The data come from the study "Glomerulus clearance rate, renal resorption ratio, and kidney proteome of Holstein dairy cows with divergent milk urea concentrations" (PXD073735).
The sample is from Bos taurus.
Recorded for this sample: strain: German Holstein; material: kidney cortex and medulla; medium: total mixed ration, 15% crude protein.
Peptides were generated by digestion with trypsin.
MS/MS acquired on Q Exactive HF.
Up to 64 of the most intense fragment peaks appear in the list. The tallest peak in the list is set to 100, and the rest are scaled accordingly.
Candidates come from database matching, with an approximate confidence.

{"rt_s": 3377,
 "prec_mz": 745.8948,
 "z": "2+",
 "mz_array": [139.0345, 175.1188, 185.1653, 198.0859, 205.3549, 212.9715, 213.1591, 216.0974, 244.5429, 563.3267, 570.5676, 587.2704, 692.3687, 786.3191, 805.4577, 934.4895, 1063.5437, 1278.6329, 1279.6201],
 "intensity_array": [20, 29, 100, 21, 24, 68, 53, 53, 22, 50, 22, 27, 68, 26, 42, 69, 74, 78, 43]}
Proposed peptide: LVSQEEIEFIQR [secure, 99%]
Chemical formula: C66H107N17O22 | Explained intensity: 72% | Protein: Alpha-ketoglutarate dehydrogenase component 4 (KGD4, P82908) | Position in protein: 88-99 | Taxon: Bos taurus | Residues the ladder does not order: L1-V2, S3-Q4, F9-Q11
Fragment assignments:
mz,ion
175.1188,y1
185.1653,a2
198.0859,int SQ-H2O
213.1591,b2
216.0974,int SQ
563.3267,y4
692.3687,y5
805.4577,y6
934.4895,y7
1063.5437,y8
1278.6329,y10